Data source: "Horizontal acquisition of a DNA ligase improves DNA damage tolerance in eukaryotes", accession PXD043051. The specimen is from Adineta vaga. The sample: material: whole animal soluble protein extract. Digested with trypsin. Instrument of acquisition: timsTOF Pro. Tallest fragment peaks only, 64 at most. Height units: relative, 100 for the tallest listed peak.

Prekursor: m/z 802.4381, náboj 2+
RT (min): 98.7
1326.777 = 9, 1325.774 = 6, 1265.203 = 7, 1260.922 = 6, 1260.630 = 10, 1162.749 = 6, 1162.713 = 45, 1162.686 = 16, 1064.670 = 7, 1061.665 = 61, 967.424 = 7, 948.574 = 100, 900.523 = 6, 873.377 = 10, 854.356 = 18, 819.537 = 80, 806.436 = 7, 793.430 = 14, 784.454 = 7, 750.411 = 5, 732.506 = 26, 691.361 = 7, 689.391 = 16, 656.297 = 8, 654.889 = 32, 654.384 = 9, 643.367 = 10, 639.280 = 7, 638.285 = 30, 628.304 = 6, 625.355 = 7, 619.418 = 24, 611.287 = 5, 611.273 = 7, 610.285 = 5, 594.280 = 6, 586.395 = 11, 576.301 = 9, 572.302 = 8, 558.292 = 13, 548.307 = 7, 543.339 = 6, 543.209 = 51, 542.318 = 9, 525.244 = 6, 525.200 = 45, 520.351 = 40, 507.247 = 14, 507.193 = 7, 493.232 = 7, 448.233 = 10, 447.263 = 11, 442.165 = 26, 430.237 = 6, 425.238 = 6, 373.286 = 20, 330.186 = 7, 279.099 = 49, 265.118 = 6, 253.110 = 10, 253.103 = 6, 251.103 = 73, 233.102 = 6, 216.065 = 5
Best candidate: DYYTLESIVFLLK
Certainty: 99%
Modified residues: none; Calculated monoisotopic mass: 1602.8545 Da; Mass error: +4.4 ppm; Bond coverage: 9 of 12; Measured neutral mass: 1602.862 Da; Stretches of unproven order: D1-Y2, L11-K13
Ion assignments:
373.286 y3
520.351 y4
619.418 y5
732.506 y6
819.537 y7
948.574 y8
1061.665 y9
1162.713 y10
1325.774 y11
279.099 b2
442.165 b3
543.209 b4
656.297 b5
654.384 y11-18^2+
654.889 y11-17^2+
525.200 b4-18
638.285 b5-18
854.356 b7-18
251.103 a2
628.304 a5
793.430 precursor-18^2+
265.118 YT internal
447.263 SIVF internal
507.247 YTLE internal
1326.777 y11 iso1